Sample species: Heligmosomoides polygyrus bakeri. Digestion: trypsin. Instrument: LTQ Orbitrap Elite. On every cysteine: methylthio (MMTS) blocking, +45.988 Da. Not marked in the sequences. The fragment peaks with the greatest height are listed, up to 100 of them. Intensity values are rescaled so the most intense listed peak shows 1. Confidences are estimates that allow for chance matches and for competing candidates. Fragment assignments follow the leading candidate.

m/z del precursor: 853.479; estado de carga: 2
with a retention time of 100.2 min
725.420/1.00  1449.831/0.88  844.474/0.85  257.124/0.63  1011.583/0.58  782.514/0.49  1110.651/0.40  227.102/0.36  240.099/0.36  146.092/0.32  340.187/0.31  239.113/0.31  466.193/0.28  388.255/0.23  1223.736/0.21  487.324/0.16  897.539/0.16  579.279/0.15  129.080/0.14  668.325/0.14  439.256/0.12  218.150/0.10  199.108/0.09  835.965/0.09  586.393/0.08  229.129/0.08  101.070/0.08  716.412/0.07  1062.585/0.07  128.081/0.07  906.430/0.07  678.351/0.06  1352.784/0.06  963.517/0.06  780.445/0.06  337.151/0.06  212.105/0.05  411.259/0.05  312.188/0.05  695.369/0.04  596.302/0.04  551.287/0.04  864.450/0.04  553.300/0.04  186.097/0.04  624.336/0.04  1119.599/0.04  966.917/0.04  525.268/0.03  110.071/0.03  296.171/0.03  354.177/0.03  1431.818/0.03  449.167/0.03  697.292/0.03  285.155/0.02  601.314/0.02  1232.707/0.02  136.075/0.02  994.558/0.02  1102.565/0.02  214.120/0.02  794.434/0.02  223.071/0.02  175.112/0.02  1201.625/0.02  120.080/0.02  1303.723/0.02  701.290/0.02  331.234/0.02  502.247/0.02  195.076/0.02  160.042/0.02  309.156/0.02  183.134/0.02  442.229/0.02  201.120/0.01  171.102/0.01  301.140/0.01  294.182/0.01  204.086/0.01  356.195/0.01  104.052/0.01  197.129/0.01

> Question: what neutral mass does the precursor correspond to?
1704.943 Da, obtained as 2 × (m/z − 1.00728).

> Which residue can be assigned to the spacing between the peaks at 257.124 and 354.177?
gap=97.053; residue=proline (P); residue mass=97.053

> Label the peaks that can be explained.
y2 +AK = 218.150, y3 +L = 331.234, y4 +G = 388.255, y5 +V = 487.324, y6 +V = 586.393, y8 +PV = 782.514, y9 +D = 897.539, y10 +N = 1011.583, y11 +V = 1110.651, y12 +L = 1223.736, y13 +E = 1352.784, y14 +P = 1449.831, y14^2 = 725.420, b2 +QQ = 257.124, b3 +P = 354.177, b5 +EL = 596.302, b6 +V = 695.369, y10-NH3 = 994.558, y14-H2O = 1431.818, y14-H2O^2 = 716.412, y15-H2O^2 = 780.445, b2-H2O = 239.113, b2-NH3 = 240.099, b3-NH3 = 337.151, b4-NH3 = 466.193, b5-NH3 = 579.279, b6-NH3 = 678.351, b8-H2O = 906.430, b11-H2O = 1201.625, a1 = 101.070, a2 = 229.129, precursor-H2O^2 = 844.474, internal-PV = 197.129, internal-PE-CO = 199.108, internal-VN = 214.120, internal-PE = 227.102, internal-PEL = 340.187, internal-PELV = 439.256, internal-LVND = 442.229, internal-PELVN = 553.300, internal-PELVND = 668.325

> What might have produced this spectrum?
QQPELVNDPVVVGLAK [0.99]